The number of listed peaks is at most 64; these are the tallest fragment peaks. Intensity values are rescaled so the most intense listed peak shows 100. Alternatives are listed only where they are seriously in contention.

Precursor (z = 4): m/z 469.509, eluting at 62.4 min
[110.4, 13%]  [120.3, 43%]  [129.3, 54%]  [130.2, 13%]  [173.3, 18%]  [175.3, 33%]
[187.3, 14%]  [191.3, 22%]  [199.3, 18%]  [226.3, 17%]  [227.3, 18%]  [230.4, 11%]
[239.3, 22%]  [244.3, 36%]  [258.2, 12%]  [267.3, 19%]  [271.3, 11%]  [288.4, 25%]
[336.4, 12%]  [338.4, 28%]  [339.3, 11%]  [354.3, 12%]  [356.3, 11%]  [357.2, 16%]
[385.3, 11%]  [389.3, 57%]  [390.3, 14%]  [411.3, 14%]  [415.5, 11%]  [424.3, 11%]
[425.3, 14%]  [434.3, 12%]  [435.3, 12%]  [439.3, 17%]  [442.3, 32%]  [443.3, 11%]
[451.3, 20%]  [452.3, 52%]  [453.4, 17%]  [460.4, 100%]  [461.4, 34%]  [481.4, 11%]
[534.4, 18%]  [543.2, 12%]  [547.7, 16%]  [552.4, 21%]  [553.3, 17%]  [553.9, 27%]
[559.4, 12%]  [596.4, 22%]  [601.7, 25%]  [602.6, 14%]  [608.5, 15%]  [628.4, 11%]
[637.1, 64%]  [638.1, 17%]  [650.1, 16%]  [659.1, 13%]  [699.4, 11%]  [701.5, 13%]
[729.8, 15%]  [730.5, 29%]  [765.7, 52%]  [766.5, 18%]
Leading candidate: VFDVDRDGVLSRVELR (55%); else EVTIKKPNGETSTTTIR (15%)
The evidence is split between these peptides.
Fragment matches (top candidate):
- 120.3: imm. F
- 175.3: y1
- 271.3: y2-NH3
- 288.4: y2
- 424.3: b7^2+

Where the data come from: The sample was taken from Homo sapiens. The sample: material: cerebrospinal fluid; clinical group: preeclampsia. Cleaved with trypsin. The instrument in this experiment was Orbitrap Fusion Lumos. Fragment m/z values are accurate only to about 0.5.